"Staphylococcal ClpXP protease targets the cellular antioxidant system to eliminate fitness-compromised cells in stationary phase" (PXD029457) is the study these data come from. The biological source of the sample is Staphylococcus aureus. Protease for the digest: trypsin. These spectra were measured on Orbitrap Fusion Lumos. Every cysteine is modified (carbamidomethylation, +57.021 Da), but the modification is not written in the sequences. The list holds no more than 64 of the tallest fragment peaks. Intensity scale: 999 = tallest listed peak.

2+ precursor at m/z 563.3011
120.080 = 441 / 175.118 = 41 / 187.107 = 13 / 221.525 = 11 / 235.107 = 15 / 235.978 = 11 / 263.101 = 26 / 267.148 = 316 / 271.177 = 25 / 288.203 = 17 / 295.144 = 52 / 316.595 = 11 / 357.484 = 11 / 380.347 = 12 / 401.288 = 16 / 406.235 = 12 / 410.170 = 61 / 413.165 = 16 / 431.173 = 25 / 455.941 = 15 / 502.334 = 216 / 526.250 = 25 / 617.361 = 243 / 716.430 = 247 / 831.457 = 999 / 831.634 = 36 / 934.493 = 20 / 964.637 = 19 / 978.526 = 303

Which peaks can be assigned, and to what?
imm F = 120.080, y1 = 175.118, int(FD-CO) = 235.107, int(FD) = 263.101, a2 = 267.148, y2-NH3 = 271.177, y2 = 288.203, b2 = 295.144, y3 = 401.288, b3 = 410.170, y4 = 502.334, y5 = 617.361, y6 = 716.430, y7 = 831.457, y8 = 978.526

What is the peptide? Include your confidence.
FFDVDTIIR
Confidence in the match: 0.99

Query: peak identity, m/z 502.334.
The signal at m/z 502.334 is annotated y4: the last 4 residues (TIIR), charge 1+.

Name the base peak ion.
m/z 831.457 is due to y7, that is, the last 7 residues (DVDTIIR), charge 1+.

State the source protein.
Purine nucleoside phosphorylase DeoD-type (deoD_2, A0A5S9I4W0), residues 82 to 90 (not unique: other genes encoding it, 1).